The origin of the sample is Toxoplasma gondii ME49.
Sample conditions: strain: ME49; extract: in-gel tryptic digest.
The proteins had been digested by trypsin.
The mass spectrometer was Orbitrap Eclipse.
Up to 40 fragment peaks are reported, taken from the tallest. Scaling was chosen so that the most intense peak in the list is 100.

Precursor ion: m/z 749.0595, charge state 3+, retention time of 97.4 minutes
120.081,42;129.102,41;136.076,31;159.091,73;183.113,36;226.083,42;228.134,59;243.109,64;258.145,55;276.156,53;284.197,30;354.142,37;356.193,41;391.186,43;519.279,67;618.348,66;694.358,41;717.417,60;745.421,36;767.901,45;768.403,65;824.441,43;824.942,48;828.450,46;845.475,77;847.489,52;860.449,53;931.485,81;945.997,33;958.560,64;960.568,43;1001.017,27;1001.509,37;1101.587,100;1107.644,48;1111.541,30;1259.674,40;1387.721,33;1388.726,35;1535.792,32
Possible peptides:
- LNQNQLFENWLQVVKDEK, firm
Modified residues: none; Formula: C101H157N27O31; Theoretical neutral mass: 2244.1539 Da; Mass error: +1.2 ppm; Cleavages seen: 12 of 17; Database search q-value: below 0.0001; Species: Toxoplasma gondii; Order not shown by the fragments: L1-N2, N4-Q5, E8-W10, E17-K18
Fragment annotation: 120.081 is F immonium, 129.102 is y1-H2O, 159.091 is W immonium, 228.134 is b2, 243.109 is internal-NQ, 258.145 is y2-H2O, 276.156 is y2, 356.193 is b3, 391.186 is y3, 519.279 is y4, 618.348 is y5, 717.417 is y6, 767.901 is y12(2+), 768.403 is y12(2+) M+1, 824.441 is y13(2+), 824.942 is y13(2+) M+1, 828.450 is y7-NH3, 845.475 is y7, 958.560 is y8, 1001.017 is y16-NH3(2+), 1001.509 is y16-NH3(2+) M+1, 1387.721 is y11, 1388.726 is y11 M+1